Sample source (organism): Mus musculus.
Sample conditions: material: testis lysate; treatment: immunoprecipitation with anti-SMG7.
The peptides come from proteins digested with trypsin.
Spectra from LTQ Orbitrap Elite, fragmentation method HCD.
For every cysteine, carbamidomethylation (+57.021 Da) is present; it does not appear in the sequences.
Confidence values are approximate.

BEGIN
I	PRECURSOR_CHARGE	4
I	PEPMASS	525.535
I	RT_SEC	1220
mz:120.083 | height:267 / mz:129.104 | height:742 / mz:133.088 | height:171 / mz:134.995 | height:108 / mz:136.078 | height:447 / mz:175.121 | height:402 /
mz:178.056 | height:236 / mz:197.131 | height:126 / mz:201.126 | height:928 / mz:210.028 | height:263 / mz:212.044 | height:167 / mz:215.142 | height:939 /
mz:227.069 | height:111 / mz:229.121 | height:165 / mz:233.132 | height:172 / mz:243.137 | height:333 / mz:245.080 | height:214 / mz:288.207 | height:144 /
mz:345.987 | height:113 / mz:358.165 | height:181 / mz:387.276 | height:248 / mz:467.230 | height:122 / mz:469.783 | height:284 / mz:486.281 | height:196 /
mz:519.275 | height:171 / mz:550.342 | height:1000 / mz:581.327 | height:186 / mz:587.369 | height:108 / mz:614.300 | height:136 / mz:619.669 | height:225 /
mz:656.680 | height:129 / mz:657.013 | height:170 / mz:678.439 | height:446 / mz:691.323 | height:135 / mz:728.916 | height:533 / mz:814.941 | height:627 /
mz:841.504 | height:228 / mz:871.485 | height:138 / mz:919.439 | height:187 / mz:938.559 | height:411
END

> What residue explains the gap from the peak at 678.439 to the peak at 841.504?
Peak-to-peak difference 163.065; matches tyrosine (Y), residue mass 163.063.

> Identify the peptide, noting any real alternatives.
#1 LEDLGDQRYAPYKYVLR [highly likely, 90%]

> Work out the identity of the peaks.
immonium Y 136.08 | y1 175.12 | DL-CO internal 201.13 | a2 215.14 | ED-H2O internal 227.07 | DL internal 229.12 | b2 243.14 | ED internal 245.08 | y2 288.21 | b3 358.17 | y3 387.28 | y7 2+ 469.78 | y11 3+ 486.28 | QRYA internal 519.28 | y4 550.34 | y14 3+ 581.33 | y15 3+ 619.67 | y5 678.44 | y11 2+ 728.92 | y13 2+ 814.94 | y6 841.50 | y14 2+ 871.49 | y7 938.56

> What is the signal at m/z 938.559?
For m/z 938.559, the assignment is y7: the last 7 residues (PYKYVLR), charge 1+.